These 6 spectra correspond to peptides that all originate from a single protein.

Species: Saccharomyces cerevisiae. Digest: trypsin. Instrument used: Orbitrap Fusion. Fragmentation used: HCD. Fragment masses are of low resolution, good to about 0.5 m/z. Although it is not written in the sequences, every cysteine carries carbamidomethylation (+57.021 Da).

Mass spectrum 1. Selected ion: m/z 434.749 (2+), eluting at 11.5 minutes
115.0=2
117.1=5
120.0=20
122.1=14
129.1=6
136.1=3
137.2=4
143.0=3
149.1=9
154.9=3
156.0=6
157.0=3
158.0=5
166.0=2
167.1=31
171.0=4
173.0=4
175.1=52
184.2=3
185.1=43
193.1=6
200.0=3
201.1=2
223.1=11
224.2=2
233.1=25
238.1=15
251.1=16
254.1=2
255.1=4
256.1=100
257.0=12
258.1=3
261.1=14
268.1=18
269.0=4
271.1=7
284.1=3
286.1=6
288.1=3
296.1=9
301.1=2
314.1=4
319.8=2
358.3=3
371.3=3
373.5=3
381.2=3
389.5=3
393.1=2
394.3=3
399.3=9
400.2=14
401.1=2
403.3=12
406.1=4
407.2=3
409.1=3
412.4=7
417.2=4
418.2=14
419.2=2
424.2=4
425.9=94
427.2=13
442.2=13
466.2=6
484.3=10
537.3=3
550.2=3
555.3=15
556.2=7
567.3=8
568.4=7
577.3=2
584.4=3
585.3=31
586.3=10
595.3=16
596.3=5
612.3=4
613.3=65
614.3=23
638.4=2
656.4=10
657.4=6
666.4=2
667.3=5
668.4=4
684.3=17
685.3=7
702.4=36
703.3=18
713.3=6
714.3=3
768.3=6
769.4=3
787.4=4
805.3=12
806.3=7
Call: R[Label:13C(6)15N(4)]FIGEAR[Label:13C(6)15N(4)], 99%
Fragment assignments: 120.0 = immonium F, 167.1 = y(1)-H2O, 185.1 = y(1), 238.1 = y(2)-H2O, 256.1 = y(2), 286.1 = a(2), 296.1 = b(2)-H2O, 314.1 = b(2), 399.3 = a(3), 409.1 = b(3)-H2O, 424.2 = y(4)-H2O, 425.9 = precursor-H2O(2+), 427.2 = b(3), 442.2 = y(4), 466.2 = b(4)-H2O, 484.3 = b(4), 537.3 = y(5)-H2O, 555.3 = y(5), 556.2 = y(5) isotope, 595.3 = b(5)-H2O, 613.3 = b(5), 614.3 = b(5) isotope, 656.4 = a(6), 666.4 = b(6)-H2O, 667.3 = b(6)-NH3, 684.3 = b(6), 702.4 = y(6), 703.3 = y(6) isotope

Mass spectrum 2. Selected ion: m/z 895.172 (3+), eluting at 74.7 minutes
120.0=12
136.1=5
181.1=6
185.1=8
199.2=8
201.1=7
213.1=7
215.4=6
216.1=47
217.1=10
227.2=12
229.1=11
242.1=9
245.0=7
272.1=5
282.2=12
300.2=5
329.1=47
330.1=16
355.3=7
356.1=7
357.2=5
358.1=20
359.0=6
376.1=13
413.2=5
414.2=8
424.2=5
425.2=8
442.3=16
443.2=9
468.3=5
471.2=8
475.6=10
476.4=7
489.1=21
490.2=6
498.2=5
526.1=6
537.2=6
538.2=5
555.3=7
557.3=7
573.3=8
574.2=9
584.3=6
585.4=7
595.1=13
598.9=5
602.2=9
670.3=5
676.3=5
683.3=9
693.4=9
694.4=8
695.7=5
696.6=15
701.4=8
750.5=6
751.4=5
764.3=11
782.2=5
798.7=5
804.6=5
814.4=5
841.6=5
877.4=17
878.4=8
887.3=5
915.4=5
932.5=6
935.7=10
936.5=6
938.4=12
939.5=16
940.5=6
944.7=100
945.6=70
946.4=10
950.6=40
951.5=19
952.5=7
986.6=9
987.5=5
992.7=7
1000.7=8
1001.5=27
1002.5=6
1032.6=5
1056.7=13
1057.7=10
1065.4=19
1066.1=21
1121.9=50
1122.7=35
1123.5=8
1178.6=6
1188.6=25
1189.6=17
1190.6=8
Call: SQLILQIPGLNDLVNDPLLFR[Label:13C(6)15N(4)]ER[Label:13C(6)15N(4)], 99%
Fragment assignments: 120.0 = immonium F, 185.1 = y(1), 216.1 = b(2), 329.1 = b(3), 425.2 = b(4)-NH3, 442.3 = b(4), 555.3 = b(5), 683.3 = b(6), 696.6 = y(11)(2+), 944.7 = y(16)(2+), 950.6 = y(7) or b(9), 1001.5 = y(17)(2+), 1065.4 = y(18)(2+) or y(8), 1121.9 = y(19)(2+)

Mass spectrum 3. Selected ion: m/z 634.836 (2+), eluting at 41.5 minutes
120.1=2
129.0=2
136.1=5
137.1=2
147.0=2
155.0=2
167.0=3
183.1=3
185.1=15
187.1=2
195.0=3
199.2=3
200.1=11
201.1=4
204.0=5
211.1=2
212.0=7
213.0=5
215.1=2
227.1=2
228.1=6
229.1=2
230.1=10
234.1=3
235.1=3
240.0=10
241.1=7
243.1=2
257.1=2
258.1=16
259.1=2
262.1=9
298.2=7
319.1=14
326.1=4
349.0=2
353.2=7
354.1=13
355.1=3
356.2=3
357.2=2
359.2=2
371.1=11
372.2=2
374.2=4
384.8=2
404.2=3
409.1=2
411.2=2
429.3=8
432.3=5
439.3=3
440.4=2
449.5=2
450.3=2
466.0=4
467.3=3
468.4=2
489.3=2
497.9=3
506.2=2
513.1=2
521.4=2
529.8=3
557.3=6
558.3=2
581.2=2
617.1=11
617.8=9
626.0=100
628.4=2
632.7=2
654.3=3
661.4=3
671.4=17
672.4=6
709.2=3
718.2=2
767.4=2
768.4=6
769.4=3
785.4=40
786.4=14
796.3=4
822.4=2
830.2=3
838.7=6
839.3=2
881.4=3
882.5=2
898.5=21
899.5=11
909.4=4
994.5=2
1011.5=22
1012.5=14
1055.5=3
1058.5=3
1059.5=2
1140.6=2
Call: QELLNNQMLR[Label:13C(6)15N(4)], 99%
Fragment assignments: 185.1 = y(1), 230.1 = a(2), 240.0 = b(2)-H2O, 258.1 = b(2), 298.2 = y(2), 353.2 = b(3)-H2O, 354.1 = b(3)-NH3, 355.1 = b(3)-NH3 isotope, 371.1 = b(3), 372.2 = b(3) isotope, 411.2 = y(3)-H2O, 429.3 = y(3), 557.3 = y(4), 558.3 = y(4) isotope, 626.0 = precursor-H2O(2+), 654.3 = y(5)-NH3, 671.4 = y(5), 672.4 = y(5) isotope, 768.4 = y(6)-NH3, 769.4 = y(6)-NH3 isotope, 785.4 = y(6), 786.4 = y(6) isotope, 822.4 = b(7)-H2O, 881.4 = y(7)-NH3, 882.5 = y(7)-NH3 isotope, 898.5 = y(7), 899.5 = y(7) isotope, 1011.5 = y(8), 1012.5 = y(8) isotope

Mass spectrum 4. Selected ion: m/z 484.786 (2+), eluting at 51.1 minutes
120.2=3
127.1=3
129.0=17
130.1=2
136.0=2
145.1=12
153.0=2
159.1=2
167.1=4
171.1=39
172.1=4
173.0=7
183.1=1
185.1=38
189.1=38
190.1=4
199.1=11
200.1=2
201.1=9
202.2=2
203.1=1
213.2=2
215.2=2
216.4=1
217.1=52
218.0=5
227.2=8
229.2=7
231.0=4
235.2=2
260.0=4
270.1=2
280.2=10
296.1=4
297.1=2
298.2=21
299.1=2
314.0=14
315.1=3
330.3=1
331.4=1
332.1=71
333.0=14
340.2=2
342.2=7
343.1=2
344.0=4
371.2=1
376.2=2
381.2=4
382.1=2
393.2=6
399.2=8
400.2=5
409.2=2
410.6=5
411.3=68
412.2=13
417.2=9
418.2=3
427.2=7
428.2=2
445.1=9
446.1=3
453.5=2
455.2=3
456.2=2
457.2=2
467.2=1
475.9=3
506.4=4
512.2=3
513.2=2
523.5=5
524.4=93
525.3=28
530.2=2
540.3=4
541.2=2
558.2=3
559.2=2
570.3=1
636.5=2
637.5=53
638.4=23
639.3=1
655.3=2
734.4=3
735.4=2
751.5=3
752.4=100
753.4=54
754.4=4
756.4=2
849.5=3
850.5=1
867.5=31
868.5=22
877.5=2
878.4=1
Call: TDDLLLIR[Label:13C(6)15N(4)], 99%
Fragment assignments: 167.1 = y(1)-H2O, 185.1 = y(1), 189.1 = a(2), 199.1 = b(2)-H2O, 217.1 = b(2), 280.2 = y(2)-H2O, 298.2 = y(2), 314.0 = b(3)-H2O, 332.1 = b(3), 411.3 = y(3), 412.2 = y(3) isotope, 417.2 = a(4), 427.2 = b(4)-H2O, 428.2 = b(4)-H2O isotope, 445.1 = b(4), 446.1 = b(4) isotope, 506.4 = y(4)-H2O, 524.4 = y(4), 525.3 = y(4) isotope, 540.3 = b(5)-H2O, 541.2 = b(5)-H2O isotope, 558.2 = b(5), 637.5 = y(5), 638.4 = y(5) isotope, 734.4 = y(6)-H2O, 752.4 = y(6), 753.4 = y(6) isotope, 849.5 = y(7)-H2O, 867.5 = y(7), 868.5 = y(7) isotope

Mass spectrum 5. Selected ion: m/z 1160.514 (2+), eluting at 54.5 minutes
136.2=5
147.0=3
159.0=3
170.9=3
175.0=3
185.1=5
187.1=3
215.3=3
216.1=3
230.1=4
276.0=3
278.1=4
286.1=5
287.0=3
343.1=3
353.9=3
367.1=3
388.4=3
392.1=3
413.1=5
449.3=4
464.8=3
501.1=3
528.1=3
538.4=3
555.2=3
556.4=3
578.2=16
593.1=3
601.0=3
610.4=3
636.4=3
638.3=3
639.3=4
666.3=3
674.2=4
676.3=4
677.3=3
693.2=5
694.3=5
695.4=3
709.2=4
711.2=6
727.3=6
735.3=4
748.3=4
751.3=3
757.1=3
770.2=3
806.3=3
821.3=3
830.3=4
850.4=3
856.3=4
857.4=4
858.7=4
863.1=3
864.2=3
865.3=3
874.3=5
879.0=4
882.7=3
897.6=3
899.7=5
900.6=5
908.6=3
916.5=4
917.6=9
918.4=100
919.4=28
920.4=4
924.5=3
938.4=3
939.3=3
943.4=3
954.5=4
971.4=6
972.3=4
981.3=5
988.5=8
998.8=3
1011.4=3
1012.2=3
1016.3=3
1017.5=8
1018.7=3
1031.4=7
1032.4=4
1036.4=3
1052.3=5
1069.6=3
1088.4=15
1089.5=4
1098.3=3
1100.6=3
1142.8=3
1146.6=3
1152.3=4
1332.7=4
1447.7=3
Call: YGGYNTAM[Oxidation]NPFGIPQDEYTR[Label:13C(6)15N(4)], 99%
Fragment assignments: 185.1 = y(1), 278.1 = b(3), 286.1 = y(2), 413.1 = a(4), 449.3 = y(3), 555.2 = b(5), 578.2 = y(4), 676.3 = y(5)-NH3, 693.2 = y(5), 709.2 = b(7)-H2O, 727.3 = b(7), 821.3 = y(6), 856.3 = b(8)-H2O, 874.3 = b(8), 918.4 = y(7), 919.4 = y(7) isotope, 971.4 = b(9)-NH3, 972.3 = b(9)-NH3 isotope, 988.5 = b(9), 1031.4 = y(8), 1032.4 = y(8) isotope, 1088.4 = y(9), 1089.5 = y(9) isotope

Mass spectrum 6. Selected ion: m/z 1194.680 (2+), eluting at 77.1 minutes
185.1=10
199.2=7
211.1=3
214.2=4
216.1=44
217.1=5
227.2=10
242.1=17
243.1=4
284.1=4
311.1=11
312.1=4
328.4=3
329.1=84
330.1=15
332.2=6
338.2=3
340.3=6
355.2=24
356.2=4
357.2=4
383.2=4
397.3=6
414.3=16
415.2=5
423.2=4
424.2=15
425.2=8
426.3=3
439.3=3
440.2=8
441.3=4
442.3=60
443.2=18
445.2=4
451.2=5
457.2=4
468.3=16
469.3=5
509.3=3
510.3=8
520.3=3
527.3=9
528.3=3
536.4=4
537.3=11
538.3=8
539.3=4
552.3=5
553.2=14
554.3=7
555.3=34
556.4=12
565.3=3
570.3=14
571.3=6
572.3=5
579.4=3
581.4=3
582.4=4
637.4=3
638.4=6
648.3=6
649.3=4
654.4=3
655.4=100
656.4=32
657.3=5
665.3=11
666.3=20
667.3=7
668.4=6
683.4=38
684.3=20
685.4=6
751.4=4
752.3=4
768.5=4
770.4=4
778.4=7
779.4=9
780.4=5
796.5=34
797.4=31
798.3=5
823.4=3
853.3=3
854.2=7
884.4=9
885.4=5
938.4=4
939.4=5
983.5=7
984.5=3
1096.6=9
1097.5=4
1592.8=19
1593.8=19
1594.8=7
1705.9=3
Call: SQLILQIPGLNDLVNDPLLFR[Label:13C(6)15N(4)], 99%
Fragment assignments: 185.1 = y(1), 216.1 = b(2), 311.1 = b(3)-H2O, 329.1 = b(3), 332.2 = y(2), 414.3 = a(4), 424.2 = b(4)-H2O, 442.3 = b(4), 443.2 = b(4) isotope, 445.2 = y(3), 527.3 = a(5), 537.3 = b(5)-H2O, 555.3 = b(5), 556.4 = b(5) isotope, 637.4 = y(5)-H2O, 638.4 = y(5)-NH3, 655.4 = y(5), 656.4 = y(5) isotope, 665.3 = b(6)-H2O, 666.3 = b(6)-NH3, 667.3 = b(6)-NH3 isotope, 683.4 = b(6), 684.3 = b(6) isotope, 768.5 = a(7), 770.4 = y(6), 778.4 = b(7)-H2O, 779.4 = b(7)-NH3, 780.4 = b(7)-NH3 isotope, 796.5 = b(7), 884.4 = y(7), 885.4 = y(7) isotope, 983.5 = y(8), 984.5 = y(8) isotope, 1096.6 = y(9), 1097.5 = y(9) isotope, 1592.8 = y(14), 1593.8 = y(14) isotope

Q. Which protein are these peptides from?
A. DNA damage-inducible protein 1 (DDI1, P40087).

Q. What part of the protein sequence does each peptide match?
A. TDDLLLIR (67-74), QELLNNQMLR (99-108), SQLILQIPGLNDLVNDPLLFR (109-129), SQLILQIPGLNDLVNDPLLFRER (109-131), YGGYNTAMNPFGIPQDEYTR (141-160), RFIGEAR (245-251).

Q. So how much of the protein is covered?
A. Of the 428 residues in the protein, the peptides cover 68, or 16%.